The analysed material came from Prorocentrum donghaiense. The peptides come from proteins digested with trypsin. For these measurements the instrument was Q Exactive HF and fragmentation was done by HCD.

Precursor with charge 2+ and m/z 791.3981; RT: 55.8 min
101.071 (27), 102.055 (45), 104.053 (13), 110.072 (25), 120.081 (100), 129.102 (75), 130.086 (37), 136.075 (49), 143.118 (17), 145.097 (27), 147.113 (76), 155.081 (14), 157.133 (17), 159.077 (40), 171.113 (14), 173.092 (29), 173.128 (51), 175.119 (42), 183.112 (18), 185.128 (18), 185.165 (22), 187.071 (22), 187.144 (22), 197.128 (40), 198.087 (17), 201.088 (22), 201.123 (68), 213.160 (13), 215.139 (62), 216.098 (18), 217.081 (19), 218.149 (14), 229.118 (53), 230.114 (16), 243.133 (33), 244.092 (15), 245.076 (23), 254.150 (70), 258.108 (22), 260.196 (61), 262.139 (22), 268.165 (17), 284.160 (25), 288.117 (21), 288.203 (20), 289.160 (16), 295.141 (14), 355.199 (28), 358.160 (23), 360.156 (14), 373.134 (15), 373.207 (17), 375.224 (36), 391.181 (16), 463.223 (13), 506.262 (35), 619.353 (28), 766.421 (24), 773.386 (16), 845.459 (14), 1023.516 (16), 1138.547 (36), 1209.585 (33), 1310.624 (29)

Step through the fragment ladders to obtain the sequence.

The precursor ion (m/z 791.3981, charge 2+) has a neutral mass of 1580.782 Da.

y series from the C-terminal end, starting value H2O + H+ (19.018):
y1 147.113: +128.095 = K
y2 260.196: +113.083 = L/I
y3 375.224: +115.028 = D
y4 506.262: +131.038 = M
y5 619.353: +113.091 = L/I
y6 766.421: +147.068 = F
y8 1023.516: +257.095 = possibly E + Q (order not shown)
y9 1138.547: +115.031 = D
y10 1209.585: +71.038 = A
y11 1310.624: +101.039 = T
Spacing between the final y ion and MH+: 271.16 = a stretch of undetermined residues

The b series is read from the N-terminus and starts from a proton (1.007):
b2 159.077: +158.070 = possibly A + S, or G + T (order not shown)
b4 373.207: +214.130 = possibly L/I + T (order not shown)

Given the precursor mass, the b ion at 159.077 and the y ion at 1310.624 break bonds that are 113.10 apart: L/I

From these steps alone: {158.070}LTAD{257.095}FLMDLK. L = Leu or Ile.

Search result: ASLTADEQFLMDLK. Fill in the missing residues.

AS weighs 158.069, for the gap of 158.070.
EQ weighs 257.101, for the gap of 257.095.
The whole peptide comes to 1580.776 Da, against 1580.782 measured.

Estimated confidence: 99%
Assigned peaks: Imm-Q at 101.07; Imm-E at 102.06; Imm-M at 104.05; Imm-F at 120.08; y_1-H2O at 129.10; y_1-NH3 at 130.09; y_1 at 147.11; b_2 at 159.08; b_3-H2O at 254.15; y_2 at 260.20; int(TAD) at 288.12; b_4-H2O at 355.20; int(LMD) at 360.16; int(DEQ) at 373.13; b_4 at 373.21; y_3 at 375.22; y_4 at 506.26; y_5 at 619.35; y_6 at 766.42; y_8 at 1023.52; y_9 at 1138.55; y_10 at 1209.59; y_11 at 1310.62